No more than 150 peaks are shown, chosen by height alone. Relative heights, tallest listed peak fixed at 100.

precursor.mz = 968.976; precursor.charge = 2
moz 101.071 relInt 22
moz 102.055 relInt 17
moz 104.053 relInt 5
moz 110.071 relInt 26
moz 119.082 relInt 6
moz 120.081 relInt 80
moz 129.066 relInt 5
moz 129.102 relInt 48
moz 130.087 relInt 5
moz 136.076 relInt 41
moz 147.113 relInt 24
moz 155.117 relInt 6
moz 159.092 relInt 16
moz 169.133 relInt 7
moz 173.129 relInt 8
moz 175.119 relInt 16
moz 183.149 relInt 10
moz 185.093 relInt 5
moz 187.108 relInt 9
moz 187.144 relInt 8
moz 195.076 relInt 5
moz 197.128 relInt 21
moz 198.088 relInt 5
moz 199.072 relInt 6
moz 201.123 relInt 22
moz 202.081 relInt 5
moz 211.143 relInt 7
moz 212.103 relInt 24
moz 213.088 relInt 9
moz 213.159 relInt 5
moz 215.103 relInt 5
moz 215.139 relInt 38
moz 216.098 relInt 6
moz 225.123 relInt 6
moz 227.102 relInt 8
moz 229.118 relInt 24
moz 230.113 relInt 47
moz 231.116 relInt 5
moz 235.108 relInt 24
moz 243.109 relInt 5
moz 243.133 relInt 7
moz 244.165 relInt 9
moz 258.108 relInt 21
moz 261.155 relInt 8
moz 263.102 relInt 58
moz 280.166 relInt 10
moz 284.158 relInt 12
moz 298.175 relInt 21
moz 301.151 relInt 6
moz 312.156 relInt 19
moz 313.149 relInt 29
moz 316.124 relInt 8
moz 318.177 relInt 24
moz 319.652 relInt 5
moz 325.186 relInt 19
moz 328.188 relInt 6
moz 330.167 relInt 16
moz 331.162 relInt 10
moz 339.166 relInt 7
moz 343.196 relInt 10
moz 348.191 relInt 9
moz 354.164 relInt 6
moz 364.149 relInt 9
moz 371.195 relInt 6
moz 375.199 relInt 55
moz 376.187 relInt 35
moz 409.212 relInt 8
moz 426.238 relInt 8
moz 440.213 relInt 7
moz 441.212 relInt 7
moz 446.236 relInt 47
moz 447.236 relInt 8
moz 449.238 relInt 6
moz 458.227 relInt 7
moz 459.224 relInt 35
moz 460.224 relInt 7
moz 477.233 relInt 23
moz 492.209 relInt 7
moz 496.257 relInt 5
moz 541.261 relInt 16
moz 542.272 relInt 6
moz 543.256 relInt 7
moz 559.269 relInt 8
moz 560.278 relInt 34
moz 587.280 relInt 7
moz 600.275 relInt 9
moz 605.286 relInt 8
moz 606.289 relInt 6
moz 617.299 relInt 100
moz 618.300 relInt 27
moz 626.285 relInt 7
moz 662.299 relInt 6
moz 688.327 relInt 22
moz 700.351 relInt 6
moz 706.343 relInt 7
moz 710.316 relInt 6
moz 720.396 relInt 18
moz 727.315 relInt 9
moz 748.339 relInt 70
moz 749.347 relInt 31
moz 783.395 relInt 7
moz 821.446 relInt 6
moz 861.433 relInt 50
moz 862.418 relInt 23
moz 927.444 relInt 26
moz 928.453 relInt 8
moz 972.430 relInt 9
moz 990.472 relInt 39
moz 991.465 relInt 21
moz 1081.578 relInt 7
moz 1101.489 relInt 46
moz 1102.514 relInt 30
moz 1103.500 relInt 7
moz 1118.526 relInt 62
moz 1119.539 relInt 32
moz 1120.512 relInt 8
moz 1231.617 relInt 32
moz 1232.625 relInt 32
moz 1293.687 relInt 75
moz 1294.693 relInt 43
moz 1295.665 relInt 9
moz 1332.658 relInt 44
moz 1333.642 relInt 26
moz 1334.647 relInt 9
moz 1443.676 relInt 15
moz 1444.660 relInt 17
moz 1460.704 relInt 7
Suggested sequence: FDLTQTIQELMGNAGGNK (confidence 0.99)
Molecular formula: C82H133N23O29S | Calculated mass: 1935.9360 Da | Share of listed intensity explained: 65% | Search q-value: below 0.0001 | Neutral mass: 1935.937 Da | Stretches of unproven order: F1-D2, E9-L10
Labelled peaks: 147.113 -> y1 | 261.155 -> y2 | 318.177 -> y3 | 375.199 -> y4 | 446.236 -> y5 | 560.278 -> y6 | 617.299 -> y7 | 748.339 -> y8 | 990.472 -> y10 | 1118.526 -> y11 | 1231.617 -> y12 | 1332.658 -> y13 | 1460.704 -> y14 | 263.102 -> b2 | 376.187 -> b3 | 477.233 -> b4 | 706.343 -> b6 | 129.102 -> y1-18 | 130.087 -> y1-17 | 301.151 -> y3-17 | 543.256 -> y6-17 | 600.275 -> y7-17 | 1101.489 -> y11-17 | 1443.676 -> y14-17 | 459.224 -> b4-18 | 587.280 -> b5-18 | 688.327 -> b6-18 | 235.108 -> a2 | 348.191 -> a3 | 449.238 -> a4 | 129.066 -> int. AG | 187.144 -> int. LT-28 | 197.128 -> int. LT-18 | 201.123 -> int. DL-28 | 212.103 -> int. TQ-18 | 215.139 -> int. LT | 225.123 -> int. EL-18 | 229.118 -> int. DL | 230.113 -> int. TQ | 243.109 -> int. GNA | 243.133 -> int. EL | 258.108 -> int. QE | 312.156 -> int. DLT-18 | 313.149 -> int. TQT-18 | 325.186 -> int. LTQ-18 | 330.167 -> int. DLT | 331.162 -> int. TQT | 343.196 -> int. LTQ | 371.195 -> int. IQE | 458.227 -> int. DLTQ | 101.071 -> immonium Q | 102.055 -> immonium E | 104.053 -> immonium M | 120.081 -> immonium F | 231.116 -> int. TQ isotope | 447.236 -> y5 isotope | 460.224 -> b4-18 isotope | 618.300 -> y7 isotope | 749.347 -> y8 isotope | 1119.539 -> y11 isotope | 1232.625 -> y12 isotope

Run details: Source species: Drosophila melanogaster. The enzyme used for digestion was trypsin. For these measurements the instrument was Q Exactive and fragmentation was done by HCD.